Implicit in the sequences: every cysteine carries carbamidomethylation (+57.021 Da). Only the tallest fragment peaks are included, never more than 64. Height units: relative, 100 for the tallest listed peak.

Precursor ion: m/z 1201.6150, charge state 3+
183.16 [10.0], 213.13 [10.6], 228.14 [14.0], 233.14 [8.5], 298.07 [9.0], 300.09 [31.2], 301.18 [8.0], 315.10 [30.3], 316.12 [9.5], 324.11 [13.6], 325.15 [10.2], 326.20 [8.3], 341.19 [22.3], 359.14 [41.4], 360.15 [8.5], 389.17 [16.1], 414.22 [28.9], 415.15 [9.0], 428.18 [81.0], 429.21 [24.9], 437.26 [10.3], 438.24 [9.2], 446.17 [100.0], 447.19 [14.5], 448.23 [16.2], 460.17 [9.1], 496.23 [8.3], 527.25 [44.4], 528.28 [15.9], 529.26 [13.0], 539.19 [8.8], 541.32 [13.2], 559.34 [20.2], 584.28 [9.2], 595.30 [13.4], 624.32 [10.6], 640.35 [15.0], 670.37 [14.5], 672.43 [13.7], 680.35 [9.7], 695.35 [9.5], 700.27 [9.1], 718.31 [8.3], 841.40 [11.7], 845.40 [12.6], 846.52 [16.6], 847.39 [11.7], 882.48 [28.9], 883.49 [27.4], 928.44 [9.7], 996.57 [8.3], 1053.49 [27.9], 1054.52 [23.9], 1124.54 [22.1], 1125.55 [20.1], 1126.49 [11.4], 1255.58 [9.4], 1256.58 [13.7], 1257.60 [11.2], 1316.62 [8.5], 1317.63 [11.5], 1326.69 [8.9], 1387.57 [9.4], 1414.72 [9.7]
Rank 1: IWQVLPLGPTGFGNSPYQAYSAMAGNPLLISPDK
Match probability: 90%
Modified residues: none
Calculated monoisotopic mass: 3601.8279 Da
Precursor error: -1.3 ppm
Matched intensity: 47%
Matched peaks:
359.14,y3
446.17,y4
559.34,y5
672.43,y6
882.48,y8
996.57,y9
1053.49,y10
1124.54,y11
1255.58,y12
1326.69,y13
300.09,b2
428.18,b3
527.25,b4
640.35,b5
360.15,y3 iso1
429.21,b3 iso1
447.19,y4 iso1
528.28,b4 iso1

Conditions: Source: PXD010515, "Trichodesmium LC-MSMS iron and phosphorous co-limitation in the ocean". The biological source of the sample is Trichodesmium erythraeum IMS101. The sample: strain: IMS101. Proteolytic enzyme: trypsin. The peptides were measured on Orbitrap Fusion. Low-resolution MS/MS; allow 0.5 m/z on fragment masses.